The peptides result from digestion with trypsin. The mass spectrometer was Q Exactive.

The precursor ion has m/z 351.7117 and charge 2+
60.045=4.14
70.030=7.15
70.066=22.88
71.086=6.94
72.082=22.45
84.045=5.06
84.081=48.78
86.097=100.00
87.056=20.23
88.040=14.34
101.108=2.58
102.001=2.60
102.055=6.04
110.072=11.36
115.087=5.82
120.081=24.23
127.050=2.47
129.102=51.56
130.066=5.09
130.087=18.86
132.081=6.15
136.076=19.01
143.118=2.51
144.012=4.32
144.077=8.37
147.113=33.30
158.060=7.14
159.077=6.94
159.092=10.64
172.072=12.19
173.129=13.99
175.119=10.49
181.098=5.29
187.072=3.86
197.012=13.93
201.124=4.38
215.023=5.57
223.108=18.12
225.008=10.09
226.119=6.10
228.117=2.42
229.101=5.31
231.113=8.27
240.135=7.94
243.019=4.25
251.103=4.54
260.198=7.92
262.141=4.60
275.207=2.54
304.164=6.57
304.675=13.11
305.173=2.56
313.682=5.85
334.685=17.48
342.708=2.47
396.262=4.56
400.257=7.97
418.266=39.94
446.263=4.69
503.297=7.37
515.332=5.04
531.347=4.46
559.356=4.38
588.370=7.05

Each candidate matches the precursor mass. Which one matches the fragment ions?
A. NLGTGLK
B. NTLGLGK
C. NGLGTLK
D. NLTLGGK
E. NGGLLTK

(C)

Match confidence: 99%
Assignments:
immonium K-NH3	84.081
immonium L/I	86.097
a1	87.056
immonium K	101.108
y1-H2O	129.102
y1-NH3	130.087
a2	144.077
y1	147.113
b2	172.072
y4-NH3++	201.124
y2	260.198
p-H2O++	342.708
y4-H2O	400.257
y4	418.266
y5	531.347
y6	588.370